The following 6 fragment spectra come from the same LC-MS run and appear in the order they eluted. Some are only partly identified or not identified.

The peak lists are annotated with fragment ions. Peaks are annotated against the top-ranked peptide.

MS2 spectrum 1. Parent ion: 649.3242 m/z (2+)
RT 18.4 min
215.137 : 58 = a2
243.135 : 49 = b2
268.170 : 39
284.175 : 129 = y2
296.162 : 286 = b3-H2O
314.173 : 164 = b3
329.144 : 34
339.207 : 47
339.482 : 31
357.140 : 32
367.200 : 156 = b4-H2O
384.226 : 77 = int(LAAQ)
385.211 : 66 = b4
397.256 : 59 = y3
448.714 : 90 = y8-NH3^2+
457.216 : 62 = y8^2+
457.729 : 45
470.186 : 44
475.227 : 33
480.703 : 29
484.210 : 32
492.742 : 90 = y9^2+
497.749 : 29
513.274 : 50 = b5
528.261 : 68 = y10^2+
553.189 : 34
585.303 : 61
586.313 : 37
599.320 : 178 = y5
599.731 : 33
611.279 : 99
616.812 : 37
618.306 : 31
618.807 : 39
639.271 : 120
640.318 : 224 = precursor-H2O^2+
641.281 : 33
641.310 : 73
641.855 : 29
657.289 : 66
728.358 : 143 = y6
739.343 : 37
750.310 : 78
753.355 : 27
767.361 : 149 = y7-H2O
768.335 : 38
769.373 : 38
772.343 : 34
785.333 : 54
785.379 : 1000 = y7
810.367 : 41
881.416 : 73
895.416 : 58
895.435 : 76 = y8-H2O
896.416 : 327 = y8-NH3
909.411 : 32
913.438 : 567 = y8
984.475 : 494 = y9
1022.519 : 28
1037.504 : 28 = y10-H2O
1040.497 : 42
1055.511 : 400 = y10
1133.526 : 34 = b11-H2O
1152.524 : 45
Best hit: ELAAQGESDLHK
Probability: 0.99
Other contenders: none found
Monoisotopic mass: 1296.6310 Da | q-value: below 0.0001

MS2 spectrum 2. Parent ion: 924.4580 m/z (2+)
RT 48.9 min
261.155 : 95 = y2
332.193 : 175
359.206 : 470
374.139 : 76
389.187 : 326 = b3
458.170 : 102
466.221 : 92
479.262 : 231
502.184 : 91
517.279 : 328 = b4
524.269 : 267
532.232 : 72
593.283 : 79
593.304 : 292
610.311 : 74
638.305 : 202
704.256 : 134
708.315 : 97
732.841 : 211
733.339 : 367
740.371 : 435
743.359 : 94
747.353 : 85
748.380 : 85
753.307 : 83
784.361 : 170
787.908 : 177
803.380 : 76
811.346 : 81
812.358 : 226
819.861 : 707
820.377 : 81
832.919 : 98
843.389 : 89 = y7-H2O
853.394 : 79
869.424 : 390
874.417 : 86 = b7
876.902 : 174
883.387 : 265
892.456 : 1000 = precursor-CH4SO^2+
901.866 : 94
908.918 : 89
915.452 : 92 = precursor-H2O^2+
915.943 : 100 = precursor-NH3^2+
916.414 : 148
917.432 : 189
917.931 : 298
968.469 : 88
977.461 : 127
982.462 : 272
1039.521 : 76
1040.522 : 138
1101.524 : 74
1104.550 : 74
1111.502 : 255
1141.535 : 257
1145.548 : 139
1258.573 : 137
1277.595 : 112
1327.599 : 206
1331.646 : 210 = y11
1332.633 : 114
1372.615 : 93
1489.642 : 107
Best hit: M(+15.99)QLKPMEINPEM(+15.99)LNK
Probability: 0.80
Other contenders: M(+15.99)QLKPM(+15.99)EINPEMLNK, probability 0.10
Too few site-determining ions to place the modification firmly.

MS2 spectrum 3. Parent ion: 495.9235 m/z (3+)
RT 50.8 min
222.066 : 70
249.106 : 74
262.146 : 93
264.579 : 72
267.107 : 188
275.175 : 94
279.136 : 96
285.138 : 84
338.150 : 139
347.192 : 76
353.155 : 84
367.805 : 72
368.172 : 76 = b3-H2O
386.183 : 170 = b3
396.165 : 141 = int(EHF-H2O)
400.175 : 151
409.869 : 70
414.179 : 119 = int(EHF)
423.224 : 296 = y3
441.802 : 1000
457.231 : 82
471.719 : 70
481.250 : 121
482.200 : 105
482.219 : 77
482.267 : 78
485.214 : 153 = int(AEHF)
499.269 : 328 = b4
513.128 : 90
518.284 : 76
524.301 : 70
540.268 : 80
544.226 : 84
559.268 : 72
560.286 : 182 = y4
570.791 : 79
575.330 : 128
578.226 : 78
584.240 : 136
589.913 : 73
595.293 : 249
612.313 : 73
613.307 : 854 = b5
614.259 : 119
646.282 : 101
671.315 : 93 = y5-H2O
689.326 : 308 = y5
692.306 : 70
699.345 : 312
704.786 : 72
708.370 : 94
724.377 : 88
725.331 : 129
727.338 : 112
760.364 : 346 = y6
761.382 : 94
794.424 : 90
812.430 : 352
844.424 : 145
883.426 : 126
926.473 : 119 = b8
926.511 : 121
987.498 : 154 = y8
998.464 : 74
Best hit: HTFLNIAEHFEK
Probability: 0.99
Other contenders: none found
Monoisotopic mass: 1484.7412 Da | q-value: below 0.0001

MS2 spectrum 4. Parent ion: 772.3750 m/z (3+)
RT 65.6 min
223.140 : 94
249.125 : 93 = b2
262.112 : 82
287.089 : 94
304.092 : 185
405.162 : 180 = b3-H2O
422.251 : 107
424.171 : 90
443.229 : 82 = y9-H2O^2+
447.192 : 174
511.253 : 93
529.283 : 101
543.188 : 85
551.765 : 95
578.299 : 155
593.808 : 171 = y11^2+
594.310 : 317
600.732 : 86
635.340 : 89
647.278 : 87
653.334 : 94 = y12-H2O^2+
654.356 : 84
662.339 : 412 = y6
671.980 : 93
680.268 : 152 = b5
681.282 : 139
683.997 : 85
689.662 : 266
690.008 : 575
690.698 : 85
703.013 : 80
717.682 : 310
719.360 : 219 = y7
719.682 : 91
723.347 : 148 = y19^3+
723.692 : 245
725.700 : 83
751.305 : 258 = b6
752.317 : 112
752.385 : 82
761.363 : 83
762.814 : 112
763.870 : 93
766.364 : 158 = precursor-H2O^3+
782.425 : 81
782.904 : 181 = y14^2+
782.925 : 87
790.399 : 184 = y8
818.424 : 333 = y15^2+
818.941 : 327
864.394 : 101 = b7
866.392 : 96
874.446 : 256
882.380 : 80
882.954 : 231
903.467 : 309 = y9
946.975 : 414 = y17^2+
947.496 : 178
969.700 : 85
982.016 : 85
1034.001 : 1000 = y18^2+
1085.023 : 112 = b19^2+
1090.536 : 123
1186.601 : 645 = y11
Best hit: FTC(+71.04)EQALQHPWIAGDTALDK
Probability: 0.99
Other contenders: none found
Monoisotopic mass: 2314.1052 Da | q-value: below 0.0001

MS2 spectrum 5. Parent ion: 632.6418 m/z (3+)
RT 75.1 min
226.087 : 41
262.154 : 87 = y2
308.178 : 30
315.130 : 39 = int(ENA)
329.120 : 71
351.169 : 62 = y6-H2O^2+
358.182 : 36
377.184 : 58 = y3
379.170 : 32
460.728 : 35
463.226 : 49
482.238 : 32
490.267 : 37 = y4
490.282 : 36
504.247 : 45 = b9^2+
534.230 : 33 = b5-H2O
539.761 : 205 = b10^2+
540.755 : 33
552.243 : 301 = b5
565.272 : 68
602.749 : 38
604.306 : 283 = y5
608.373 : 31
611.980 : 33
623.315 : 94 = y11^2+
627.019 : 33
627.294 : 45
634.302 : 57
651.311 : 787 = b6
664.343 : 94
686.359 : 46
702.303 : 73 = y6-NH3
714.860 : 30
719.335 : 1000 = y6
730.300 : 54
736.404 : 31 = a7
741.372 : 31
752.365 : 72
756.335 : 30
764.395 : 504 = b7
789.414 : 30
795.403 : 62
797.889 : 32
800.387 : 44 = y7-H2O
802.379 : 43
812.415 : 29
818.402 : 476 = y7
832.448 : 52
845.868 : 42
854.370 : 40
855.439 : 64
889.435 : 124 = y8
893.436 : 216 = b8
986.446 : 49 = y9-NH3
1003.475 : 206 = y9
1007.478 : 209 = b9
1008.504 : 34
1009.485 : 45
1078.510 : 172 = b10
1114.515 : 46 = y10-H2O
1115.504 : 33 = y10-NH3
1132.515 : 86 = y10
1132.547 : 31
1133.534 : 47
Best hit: HEGLDVIENAVDNLDSR
Probability: 0.99
Other contenders: none found
Monoisotopic mass: 1894.9021 Da | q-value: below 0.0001

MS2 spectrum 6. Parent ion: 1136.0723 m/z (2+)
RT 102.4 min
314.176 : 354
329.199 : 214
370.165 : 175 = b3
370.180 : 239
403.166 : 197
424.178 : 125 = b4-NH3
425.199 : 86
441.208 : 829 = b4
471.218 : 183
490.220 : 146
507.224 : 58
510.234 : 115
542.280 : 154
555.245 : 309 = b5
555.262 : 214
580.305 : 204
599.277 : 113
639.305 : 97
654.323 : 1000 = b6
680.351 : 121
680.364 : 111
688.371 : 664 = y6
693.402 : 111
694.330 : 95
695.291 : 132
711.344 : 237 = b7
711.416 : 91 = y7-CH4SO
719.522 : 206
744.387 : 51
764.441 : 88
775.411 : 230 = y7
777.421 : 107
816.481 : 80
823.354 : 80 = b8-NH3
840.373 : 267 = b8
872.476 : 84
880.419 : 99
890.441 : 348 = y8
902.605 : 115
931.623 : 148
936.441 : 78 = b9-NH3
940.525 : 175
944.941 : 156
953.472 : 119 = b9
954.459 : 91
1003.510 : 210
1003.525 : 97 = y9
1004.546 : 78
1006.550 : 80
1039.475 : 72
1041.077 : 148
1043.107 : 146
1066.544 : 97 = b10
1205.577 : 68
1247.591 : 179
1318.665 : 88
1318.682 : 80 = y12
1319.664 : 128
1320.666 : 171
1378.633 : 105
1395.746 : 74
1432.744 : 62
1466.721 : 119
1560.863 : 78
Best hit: (+42.01)-AQQANVGELLAMLDSPM(+15.99)LGVR
Probability: 0.99
Other contenders: none found
Monoisotopic mass: 2270.1399 Da | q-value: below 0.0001

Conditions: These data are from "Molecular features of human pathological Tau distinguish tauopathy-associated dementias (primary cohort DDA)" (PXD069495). Species: Homo sapiens. Recorded for this sample: material: cerebral cortex; clinical group: chronic traumatic encephalopathy; extract: sarkosyl-insoluble fraction. Proteolysis: trypsin. The mass spectrometer used for acquisition was timsTOF Pro.